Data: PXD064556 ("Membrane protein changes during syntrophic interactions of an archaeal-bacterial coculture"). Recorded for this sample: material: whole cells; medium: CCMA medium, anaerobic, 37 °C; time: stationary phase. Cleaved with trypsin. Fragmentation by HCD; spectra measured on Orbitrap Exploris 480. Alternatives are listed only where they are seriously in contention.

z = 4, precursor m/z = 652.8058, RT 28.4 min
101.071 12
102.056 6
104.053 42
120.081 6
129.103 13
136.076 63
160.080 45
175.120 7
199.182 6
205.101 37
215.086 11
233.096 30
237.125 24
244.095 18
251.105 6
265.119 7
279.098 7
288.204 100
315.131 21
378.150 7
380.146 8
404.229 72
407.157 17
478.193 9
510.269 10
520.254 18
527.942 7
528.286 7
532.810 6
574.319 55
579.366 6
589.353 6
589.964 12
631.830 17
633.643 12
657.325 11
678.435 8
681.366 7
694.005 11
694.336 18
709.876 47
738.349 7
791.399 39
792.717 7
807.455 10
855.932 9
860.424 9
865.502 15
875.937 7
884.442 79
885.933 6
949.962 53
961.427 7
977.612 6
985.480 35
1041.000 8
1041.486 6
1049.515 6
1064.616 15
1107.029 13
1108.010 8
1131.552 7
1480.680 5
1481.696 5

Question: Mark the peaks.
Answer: 288.204 [y2], 884.442 [y15 2+], 404.229 [y6 2+], 136.076 [Imm-Y], 574.319 [y9 2+], 949.962 [y16 2+], 709.876 [y12 2+], 104.053 [Imm-M], 205.101 [a2], 985.480 [y17 2+], 233.096 [b2], 237.125 [int. TY-CO], 315.131 [int. DQA], 520.254 [int. DTRF], 244.095 [int. DQ], 407.157 [int. YDQ], 631.830 [y10 2+], 1107.029 [y19 2+], 633.643 [y16 3+], 101.071 [Imm-Q], 589.964 [y15 3+], 215.086 [b2-H2O], 657.325 [y17 3+], 807.455 [y6], 510.269 [y8 2+], 855.932 [y14 2+], 478.193 [int. YDQA], 380.146 [int. TYD], 1041.000 [y18-NH3 2+], 175.120 [y1], 681.366 [y11 2+], 378.150 [b3-H2O], 279.098 [int. YD], 738.349 [y19 3+], 265.119 [int. TY], 875.937 [y15-NH3 2+], 527.942 [y13 3+], 120.081 [Imm-F], 1049.515 [y18 2+], 251.105 [int. YD-CO], 102.056 [Imm-E]

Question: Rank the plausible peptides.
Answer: MTYDQAMGEYGVDKPDTRFDLR
How sure: confident

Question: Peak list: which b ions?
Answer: b2.